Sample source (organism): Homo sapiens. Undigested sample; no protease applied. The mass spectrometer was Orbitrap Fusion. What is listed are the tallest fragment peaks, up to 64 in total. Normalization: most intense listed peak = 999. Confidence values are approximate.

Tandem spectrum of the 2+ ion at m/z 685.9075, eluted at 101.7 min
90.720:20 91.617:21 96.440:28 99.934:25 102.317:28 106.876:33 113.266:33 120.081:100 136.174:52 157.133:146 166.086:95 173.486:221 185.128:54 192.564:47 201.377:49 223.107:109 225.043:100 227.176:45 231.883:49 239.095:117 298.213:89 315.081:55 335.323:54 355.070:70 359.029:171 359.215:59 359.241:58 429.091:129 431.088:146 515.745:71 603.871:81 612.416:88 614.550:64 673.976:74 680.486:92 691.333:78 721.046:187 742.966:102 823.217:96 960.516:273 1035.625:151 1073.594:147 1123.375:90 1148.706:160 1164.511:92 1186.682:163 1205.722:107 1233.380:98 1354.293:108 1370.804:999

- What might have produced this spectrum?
  ALLILRPEELGF
Confidence: almost certain, 99%

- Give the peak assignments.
  y1	166.086
y2	223.107
y6	691.333
y8	960.516
y9	1073.594
y10	1186.682
b2	185.128
b3	298.213
b6	680.486
b9	1035.625
b10	1148.706
b11	1205.722
a2	157.133
precursor	1370.804
immonium F	120.081

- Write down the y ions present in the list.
  y1, y2, y6, y8, y9 and y10.

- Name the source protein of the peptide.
  ATP-dependent RNA helicase DDX18 (DDX18, Q9NVP1), residues 526 to 537.

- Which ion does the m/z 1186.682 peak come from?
  m/z 1186.682 is y10: the last 10 residues (LILRPEELGF), charge 1+.

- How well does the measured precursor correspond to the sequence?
  The theoretical m/z is 685.9057, which gives an error of +2.6 ppm.